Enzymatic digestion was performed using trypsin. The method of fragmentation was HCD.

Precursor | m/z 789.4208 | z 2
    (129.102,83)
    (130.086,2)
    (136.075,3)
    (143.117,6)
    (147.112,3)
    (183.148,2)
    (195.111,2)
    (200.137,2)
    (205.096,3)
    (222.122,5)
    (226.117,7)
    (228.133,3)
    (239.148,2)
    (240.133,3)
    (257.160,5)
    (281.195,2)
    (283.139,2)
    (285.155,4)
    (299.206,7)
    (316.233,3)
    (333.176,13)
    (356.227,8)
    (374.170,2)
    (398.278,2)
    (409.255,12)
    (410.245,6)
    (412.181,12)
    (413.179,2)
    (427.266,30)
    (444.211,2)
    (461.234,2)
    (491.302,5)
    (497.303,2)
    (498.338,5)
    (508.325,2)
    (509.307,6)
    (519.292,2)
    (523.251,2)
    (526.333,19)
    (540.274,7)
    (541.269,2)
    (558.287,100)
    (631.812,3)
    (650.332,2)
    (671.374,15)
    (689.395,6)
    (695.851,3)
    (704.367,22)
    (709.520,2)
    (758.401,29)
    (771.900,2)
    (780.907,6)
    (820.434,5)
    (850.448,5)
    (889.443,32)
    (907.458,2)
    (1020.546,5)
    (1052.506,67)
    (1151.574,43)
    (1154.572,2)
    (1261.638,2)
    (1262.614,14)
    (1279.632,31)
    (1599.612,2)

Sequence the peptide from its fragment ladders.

Precursor m/z 789.4208, charge 2+, neutral mass 1576.827 Da.

y series (read from the C-terminus; start 19.018, water plus a proton):
y1 147.112: +128.094 = K
y(n) 333.176: +186.064 = perhaps W, or A + D, or E + G (order unknown)
y(n) 461.234: +128.058 = Q
y(n) 558.287: +97.053 = P
y(n) 671.374: +113.087 = L/I
y(n) 758.401: +87.027 = S
y(n) 889.443: +131.042 = M
y(n) 1052.506: +163.063 = Y
y(n) 1151.574: +99.068 = V
y(n) 1279.632: +128.058 = Q
Beyond the last y ion, up to the whole peptide (MH+): 298.20 = unidentified residues

From a start of one proton (1.007), the b ions read from the N-terminal end:
b(n) 299.206: +298.199 = unidentified residues
b(n) 427.266: +128.060 = Q
b(n) 526.333: +99.067 = V
b(n) 689.395: +163.062 = Y
b(n) 820.434: +131.039 = M
b(n) 1020.546: +200.112 = perhaps L/I + S, or T + V (order unknown)

What the steps support is <gap 298.199>QVYMSLPQ<gap 186.064>K; they leave the rest open. I and L are not distinguished.

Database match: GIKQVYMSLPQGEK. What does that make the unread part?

298.199: GIK, 298.200 by calculation
186.064: GE, 186.064 by calculation
The whole peptide comes to 1576.828 Da, against 1576.827 measured.

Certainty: near certain, 99%
Assignments: 129.102 y(1)-H2O, 130.086 y(1)-NH3, 136.075 Y immonium, 143.117 a(2), 147.112 y(1), 200.137 internal-QV-CO, 226.117 internal-PQ, 228.133 internal-QV, 257.160 internal-KQ, 281.195 b(3)-H2O, 283.139 internal-PQG, 299.206 b(3), 333.176 y(3), 356.227 internal-KQV, 409.255 b(4)-H2O, 412.181 internal-PQGE, 427.266 b(4), 444.211 y(4)-NH3, 461.234 y(4), 498.338 a(5), 508.325 b(5)-H2O, 509.307 b(5)-NH3, 519.292 internal-KQVY, 526.333 b(5), 540.274 y(5)-H2O, 558.287 y(5), 631.812 y(11)-NH3^2+, 671.374 y(6), 689.395 b(6), 695.851 y(12)-NH3^2+, 704.367 y(12)^2+, 758.401 y(7), 780.907 prec-NH3^2+, 820.434 b(7), 889.443 y(8), 1020.546 b(9), 1052.506 y(9), 1151.574 y(10), 1262.614 y(11)-NH3, 1279.632 y(11)